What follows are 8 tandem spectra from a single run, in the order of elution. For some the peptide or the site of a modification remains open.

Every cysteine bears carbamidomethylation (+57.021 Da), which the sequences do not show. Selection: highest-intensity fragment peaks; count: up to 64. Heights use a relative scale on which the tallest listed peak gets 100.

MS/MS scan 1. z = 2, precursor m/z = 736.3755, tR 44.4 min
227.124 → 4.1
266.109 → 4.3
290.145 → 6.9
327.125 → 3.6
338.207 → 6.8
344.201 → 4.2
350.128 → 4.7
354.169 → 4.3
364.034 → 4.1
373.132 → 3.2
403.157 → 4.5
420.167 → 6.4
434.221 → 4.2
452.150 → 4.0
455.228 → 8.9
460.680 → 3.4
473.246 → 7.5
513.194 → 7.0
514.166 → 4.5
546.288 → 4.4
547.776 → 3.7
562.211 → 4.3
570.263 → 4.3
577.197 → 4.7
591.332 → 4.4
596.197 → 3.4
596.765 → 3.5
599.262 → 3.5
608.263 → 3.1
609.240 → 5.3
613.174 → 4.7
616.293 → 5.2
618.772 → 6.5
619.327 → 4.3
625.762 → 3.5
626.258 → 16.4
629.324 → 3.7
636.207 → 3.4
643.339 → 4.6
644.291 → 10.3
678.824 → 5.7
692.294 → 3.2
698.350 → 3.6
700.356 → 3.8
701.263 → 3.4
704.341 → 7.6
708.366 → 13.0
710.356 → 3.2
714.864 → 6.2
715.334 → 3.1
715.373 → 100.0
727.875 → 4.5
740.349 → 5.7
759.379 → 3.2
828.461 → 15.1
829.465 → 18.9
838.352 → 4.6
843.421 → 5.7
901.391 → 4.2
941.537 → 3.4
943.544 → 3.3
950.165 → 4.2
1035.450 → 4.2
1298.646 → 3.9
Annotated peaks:
ion	m/z
y6	715.37
y7 +I	828.46
y8 +I	941.54
b6	644.29
y6-17	698.35
b5-18	513.19
b7-17	740.35
a6	616.29
EDQ internal	373.13
PQQT internal	455.23
Best candidate: ASEDQIIPQQTNK
Est. probability: 90%
Precursor mass error: +3.4 ppm
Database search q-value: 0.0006
Taxon: Schizosaccharomyces pombe

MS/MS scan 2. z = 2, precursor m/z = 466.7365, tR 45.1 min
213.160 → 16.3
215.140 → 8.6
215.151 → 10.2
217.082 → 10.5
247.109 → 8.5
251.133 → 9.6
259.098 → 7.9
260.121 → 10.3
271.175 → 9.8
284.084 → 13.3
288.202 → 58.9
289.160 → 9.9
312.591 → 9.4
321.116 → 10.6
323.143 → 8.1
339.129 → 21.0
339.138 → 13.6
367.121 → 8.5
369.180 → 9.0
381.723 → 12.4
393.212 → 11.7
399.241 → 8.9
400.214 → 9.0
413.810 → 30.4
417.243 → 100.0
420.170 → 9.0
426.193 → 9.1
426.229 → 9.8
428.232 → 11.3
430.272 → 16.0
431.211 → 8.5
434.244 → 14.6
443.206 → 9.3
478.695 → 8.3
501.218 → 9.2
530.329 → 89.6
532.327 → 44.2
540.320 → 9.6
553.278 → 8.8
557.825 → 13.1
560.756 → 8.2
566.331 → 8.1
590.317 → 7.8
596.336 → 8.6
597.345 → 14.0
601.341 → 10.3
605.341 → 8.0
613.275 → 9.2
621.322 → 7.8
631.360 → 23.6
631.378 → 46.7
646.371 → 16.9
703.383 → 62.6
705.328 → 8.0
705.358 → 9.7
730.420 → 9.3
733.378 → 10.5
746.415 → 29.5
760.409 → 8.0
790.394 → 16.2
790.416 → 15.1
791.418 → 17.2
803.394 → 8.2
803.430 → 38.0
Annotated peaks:
ion	m/z
y2 +LR	288.20
y3 +E	417.24
y4 +I	530.33
y5 +T	631.38
y6 +D	746.42
y7 +G	803.43
y2-17	271.18
y3-18	399.24
y3-17	400.21
y7-18(2+)	393.21
b3-18	284.08
Best candidate: EGDTIELR
Est. probability: 99%
Precursor mass error: -2.8 ppm
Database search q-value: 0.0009
Taxon: Schizosaccharomyces pombe

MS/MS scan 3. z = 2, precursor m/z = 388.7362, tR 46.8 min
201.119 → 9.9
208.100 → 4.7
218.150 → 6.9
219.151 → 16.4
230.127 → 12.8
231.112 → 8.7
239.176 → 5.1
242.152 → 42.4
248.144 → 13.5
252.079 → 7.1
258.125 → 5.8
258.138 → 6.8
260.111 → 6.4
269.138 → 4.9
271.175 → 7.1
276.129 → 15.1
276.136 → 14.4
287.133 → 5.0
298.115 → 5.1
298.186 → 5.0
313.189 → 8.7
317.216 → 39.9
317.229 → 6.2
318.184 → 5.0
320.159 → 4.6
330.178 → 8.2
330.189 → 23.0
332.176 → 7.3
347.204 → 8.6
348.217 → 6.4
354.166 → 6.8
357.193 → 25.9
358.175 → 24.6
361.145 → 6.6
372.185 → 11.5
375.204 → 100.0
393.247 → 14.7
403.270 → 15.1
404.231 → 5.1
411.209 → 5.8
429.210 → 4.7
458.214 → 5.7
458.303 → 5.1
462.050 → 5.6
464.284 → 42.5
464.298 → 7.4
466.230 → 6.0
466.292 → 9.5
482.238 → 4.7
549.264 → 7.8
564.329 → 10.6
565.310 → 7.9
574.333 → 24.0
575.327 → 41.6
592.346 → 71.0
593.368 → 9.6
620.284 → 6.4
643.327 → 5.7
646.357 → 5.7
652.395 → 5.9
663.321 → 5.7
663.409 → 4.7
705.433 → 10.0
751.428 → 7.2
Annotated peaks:
ion	m/z
y2 +AK	218.15
y3 +V	317.22
y4 +F	464.28
y5 +Q	592.35
y6 +L	705.43
b3 +ALQ	313.19
y5-17	575.33
FVA internal	318.18
QFV internal	375.20
Best candidate: ALQFVAK
Est. probability: 99%
Precursor mass error: -1.8 ppm
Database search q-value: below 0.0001
Taxon: Schizosaccharomyces pombe

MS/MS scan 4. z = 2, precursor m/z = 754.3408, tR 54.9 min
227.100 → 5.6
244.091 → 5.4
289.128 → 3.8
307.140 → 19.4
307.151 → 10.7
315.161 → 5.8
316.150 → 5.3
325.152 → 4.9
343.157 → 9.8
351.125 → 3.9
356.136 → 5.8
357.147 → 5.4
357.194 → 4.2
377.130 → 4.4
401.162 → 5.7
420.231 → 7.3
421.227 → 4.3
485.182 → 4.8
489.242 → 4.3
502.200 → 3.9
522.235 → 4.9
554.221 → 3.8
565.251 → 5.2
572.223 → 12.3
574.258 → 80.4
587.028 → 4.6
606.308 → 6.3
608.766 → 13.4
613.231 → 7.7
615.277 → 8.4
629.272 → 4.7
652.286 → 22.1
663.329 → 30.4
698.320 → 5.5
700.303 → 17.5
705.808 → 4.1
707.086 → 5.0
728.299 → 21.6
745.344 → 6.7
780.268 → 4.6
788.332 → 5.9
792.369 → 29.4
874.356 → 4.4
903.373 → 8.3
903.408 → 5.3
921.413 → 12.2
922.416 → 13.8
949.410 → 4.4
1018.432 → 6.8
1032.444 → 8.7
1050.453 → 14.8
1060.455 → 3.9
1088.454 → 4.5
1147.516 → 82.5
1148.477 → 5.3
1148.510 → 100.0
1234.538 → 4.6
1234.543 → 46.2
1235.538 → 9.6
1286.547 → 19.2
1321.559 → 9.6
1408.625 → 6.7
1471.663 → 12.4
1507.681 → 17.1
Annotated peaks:
ion	m/z
y2 +CK	307.14
y3 +I	420.23
y4 +W	606.31
y5 +G	663.33
y6 +E	792.37
y7 +E	921.41
y8 +E	1050.45
y9 +P	1147.52
y9(2+)	574.26
y10 +S	1234.54
y11 +S	1321.56
y12 +S	1408.63
b10	1088.45
y7-18	903.41
y8-18	1032.44
y9-18(2+)	565.25
y10-18(2+)	608.77
y11-18(2+)	652.29
b4-18	343.16
a10	1060.46
prec-18(2+)	745.34
prec	1507.68
GWI internal	357.19
y7 13C	922.42
y9 13C	1148.51
y10 13C	1235.54
Best candidate: VSSSPEEEGWICK
Est. probability: 99%
Precursor mass error: +0.7 ppm
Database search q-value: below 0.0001
Taxon: Schizosaccharomyces pombe

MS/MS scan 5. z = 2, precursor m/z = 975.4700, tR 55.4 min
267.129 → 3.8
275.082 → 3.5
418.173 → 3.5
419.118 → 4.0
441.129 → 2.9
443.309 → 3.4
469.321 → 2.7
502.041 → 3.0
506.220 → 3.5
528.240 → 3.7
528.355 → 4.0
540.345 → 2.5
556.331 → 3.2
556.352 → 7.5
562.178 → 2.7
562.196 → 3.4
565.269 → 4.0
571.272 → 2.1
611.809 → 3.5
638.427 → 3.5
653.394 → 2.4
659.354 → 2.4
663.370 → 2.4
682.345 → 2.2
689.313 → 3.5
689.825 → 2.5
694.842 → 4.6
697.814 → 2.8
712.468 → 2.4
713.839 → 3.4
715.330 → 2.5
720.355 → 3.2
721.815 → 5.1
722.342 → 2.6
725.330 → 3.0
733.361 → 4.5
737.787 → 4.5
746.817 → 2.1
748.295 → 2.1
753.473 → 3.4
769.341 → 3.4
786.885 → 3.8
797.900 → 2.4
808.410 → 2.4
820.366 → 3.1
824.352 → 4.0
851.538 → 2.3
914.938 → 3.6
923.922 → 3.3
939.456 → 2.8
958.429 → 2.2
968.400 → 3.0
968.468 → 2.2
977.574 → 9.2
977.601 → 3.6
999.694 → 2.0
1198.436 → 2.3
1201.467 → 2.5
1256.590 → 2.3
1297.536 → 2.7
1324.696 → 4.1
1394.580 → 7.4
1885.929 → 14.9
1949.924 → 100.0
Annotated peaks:
ion	m/z
y11	1297.54
y12 +P	1394.58
b5	556.35
b6 +P	653.39
b8 +VV	851.54
prec	1949.92
Best candidate: ITVKNPVVEM[Oxidation]DGDEMTR
Est. probability: 50%
Lower-ranked matches: ITVKNPVVEMDGDEM[Oxidation]TR [10%]
Same sequence; the site is what is uncertain.

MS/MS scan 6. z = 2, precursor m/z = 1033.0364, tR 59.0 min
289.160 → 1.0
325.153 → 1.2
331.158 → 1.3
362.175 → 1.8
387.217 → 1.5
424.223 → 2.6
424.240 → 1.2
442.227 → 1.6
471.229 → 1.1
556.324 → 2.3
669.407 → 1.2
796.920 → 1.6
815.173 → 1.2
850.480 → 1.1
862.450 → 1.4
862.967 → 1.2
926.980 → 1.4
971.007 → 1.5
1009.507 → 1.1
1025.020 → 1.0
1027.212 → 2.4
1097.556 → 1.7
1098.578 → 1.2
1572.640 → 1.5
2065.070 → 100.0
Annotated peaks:
ion	m/z
y3 +GGR	289.16
y6 +IGP	556.32
y7 +L	669.41
y17(2+)	862.45
b5	471.23
b11	1097.56
b4-17	325.15
prec	2065.07
Best candidate: AAAQELANAKEPSDLIGPGGR
Est. probability: 90%
Precursor mass error: -0.8 ppm
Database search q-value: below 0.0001
Taxon: Schizosaccharomyces pombe

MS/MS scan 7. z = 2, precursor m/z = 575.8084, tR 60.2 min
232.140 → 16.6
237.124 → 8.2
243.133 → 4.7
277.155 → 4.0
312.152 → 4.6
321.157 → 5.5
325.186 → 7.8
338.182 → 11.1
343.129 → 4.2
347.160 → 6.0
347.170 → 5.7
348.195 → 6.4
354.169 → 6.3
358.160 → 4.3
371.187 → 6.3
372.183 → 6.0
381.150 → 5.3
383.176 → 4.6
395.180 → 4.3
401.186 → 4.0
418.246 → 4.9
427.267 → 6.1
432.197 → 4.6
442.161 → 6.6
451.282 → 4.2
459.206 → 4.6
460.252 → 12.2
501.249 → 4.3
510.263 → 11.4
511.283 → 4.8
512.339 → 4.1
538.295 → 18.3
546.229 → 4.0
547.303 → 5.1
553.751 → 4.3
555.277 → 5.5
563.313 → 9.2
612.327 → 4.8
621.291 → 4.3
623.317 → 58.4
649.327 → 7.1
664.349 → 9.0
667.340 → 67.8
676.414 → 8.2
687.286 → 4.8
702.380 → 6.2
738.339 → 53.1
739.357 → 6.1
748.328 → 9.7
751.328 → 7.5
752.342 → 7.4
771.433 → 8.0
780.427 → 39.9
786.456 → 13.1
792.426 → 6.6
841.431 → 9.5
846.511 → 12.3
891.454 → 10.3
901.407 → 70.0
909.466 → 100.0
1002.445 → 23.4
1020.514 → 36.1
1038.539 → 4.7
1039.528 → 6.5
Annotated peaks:
ion	m/z
y2 +YR	338.18
y4 +SL	538.30
y5 +E	667.34
y6 +I	780.43
y7 +E	909.47
b3 +LQE	371.19
y2-17	321.16
y5-18	649.33
y7-18	891.45
y8-17	1020.51
y8-18(2+)	510.26
b3-17	354.17
EIES internal	459.21
Best candidate: LQEIESLYR
Est. probability: 99%
Precursor mass error: -0.6 ppm
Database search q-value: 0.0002
Taxon: Schizosaccharomyces pombe
Further peaks fit a co-eluting peptide: FTYDYIDGR, 2+, precursor 575.26. Ions: y2 232.14, y4 460.25, y5 623.32, y6 738.34, y7 901.41, y8 1002.45

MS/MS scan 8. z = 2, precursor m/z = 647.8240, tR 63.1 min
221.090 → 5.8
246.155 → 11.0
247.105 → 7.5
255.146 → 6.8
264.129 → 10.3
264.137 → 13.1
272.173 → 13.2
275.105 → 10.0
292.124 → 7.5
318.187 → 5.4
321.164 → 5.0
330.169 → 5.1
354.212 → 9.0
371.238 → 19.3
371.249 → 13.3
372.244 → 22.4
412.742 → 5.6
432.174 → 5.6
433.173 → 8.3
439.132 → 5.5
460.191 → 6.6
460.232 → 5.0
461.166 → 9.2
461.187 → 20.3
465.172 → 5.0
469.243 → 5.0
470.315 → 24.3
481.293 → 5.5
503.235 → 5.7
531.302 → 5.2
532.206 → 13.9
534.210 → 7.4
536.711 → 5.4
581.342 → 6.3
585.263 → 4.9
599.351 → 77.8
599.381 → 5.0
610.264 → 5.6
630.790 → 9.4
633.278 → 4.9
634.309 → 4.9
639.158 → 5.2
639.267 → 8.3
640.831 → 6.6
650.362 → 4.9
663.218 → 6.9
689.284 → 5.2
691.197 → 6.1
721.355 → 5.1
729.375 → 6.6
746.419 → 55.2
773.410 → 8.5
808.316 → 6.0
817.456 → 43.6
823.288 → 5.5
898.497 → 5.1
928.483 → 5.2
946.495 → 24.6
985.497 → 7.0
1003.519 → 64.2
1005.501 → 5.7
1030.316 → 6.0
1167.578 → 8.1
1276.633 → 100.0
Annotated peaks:
ion	m/z
y2 +PR	272.17
y3 +V	371.24
y4 +V	470.32
y5 +E	599.35
y6 +F	746.42
y7 +A	817.46
y8 +E	946.50
y9 +G	1003.52
b2 +QY	292.12
y2-17	255.15
y3-17	354.21
y5-18	581.34
y8-18	928.48
y9-18	985.50
b2-17	275.11
b4-18	460.19
b4-17	461.17
b5-17	532.21
b7-17	808.32
a2	264.14
YG internal	221.09
Best candidate: QYGEAFEVVPR
Est. probability: 99%
Precursor mass error: -1.5 ppm
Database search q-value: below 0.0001
Taxon: Schizosaccharomyces pombe

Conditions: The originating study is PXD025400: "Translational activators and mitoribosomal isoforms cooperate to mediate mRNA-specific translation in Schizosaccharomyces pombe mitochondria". Sample: Schizosaccharomyces pombe 927. Conditions of this sample: material: mitochondria; extract: anti-cMyc immunoprecipitate. The digesting enzyme was trypsin. The mass spectrometer used for acquisition was timsTOF Pro.